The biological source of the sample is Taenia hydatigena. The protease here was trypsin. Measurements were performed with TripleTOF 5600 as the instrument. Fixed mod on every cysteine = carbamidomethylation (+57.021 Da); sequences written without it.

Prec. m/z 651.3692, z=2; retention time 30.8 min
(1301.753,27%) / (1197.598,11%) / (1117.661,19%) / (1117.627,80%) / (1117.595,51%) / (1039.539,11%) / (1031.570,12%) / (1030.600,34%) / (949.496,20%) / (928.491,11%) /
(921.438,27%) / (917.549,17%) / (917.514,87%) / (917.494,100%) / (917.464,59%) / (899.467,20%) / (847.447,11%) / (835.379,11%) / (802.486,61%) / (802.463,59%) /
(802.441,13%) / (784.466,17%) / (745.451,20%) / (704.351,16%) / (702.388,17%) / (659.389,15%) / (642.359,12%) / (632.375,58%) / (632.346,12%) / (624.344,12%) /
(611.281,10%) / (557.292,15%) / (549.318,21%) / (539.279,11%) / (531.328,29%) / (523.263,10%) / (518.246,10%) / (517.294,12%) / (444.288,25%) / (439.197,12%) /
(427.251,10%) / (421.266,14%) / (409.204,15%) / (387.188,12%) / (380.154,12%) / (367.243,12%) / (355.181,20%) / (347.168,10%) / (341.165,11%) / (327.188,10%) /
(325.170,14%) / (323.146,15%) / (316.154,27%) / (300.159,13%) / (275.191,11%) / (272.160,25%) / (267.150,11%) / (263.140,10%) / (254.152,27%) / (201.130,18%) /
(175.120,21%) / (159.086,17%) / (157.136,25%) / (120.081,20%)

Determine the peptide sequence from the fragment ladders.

With m/z 651.3692 and charge 2+, the precursor has a neutral mass of 1300.724 Da.

Starting from water plus a proton (19.018), the y series reads from the C-terminus:
y1 175.120: +156.102 = R
y(n) 444.288: +269.168 = a gap that could be L/I + R
y(n) 531.328: +87.040 = S
y(n) 632.375: +101.047 = T
y(n) 745.451: +113.076 = L/I
y(n) 802.486: +57.035 = G
y(n) 917.514: +115.028 = D
y(n) 1030.600: +113.086 = L/I
y(n) 1117.627: +87.027 = S
From the end of the y ladder to the whole peptide (MH+): 184.10 = a gap that could be A + L/I, or P + S

Here is the b series, read from the N-terminus and starting from a proton (1.007):
b(n) 272.160: +271.153 = an open gap
b(n) 557.292: +285.132 = a gap that could be E + R, or V + W

Reading, N- to C-terminus: (184.10 Da)SLDGLTS(269.168 Da)R (unresolved stretches are given as masses). L is written for L/I.

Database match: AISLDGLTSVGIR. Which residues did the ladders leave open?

184.10 Da is AI, whose residues add up to 184.121.
269.168 Da is VGI, whose residues add up to 269.174.
The whole peptide comes to 1300.735 Da, against 1300.724 measured.

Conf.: very likely, 90%
Identified fragments: 175.120 is y1; 444.288 is y4; 531.328 is y5; 632.375 is y6; 745.451 is y7; 802.486 is y8; 917.514 is y9; 1030.600 is y10; 1117.627 is y11; 272.160 is b3; 557.292 is b6; 784.466 is y8-H2O; 254.152 is b3-H2O; 539.279 is b6-H2O; 157.136 is a2; 642.359 is precursor-H2O++; 1301.753 is precursor; 316.154 is internal-SLD; 387.188 is internal-DGLT